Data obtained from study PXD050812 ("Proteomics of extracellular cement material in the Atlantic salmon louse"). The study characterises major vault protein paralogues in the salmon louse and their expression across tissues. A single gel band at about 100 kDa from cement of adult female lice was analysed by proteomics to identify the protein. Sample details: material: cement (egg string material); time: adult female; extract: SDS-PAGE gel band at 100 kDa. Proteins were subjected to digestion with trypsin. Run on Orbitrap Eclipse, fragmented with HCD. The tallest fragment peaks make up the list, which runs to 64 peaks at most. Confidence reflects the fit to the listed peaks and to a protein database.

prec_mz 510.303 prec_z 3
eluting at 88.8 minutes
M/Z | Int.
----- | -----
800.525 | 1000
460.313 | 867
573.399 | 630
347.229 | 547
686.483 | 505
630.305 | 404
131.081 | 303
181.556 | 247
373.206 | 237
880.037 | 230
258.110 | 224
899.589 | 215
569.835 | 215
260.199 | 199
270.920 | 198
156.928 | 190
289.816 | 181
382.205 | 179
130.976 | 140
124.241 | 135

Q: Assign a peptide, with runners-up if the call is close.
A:
- SAITQEVNLLLSLK: very strong, 99%

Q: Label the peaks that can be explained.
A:
a2 131.081
int. QE 258.110
y2 260.199
y3 347.229
b4 373.206
y4 460.313
y5 573.399
b6 630.305
y6 686.483
y7 800.525
y8 899.589

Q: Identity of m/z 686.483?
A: m/z 686.483 is y6: the last 6 residues (LLLSLK), charge 1+.

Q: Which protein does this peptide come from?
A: proline--tRNA ligase (LSAA_14589, A0A7R8D5X2), residues 1393 to 1406 (other genes whose proteins hold it: 1).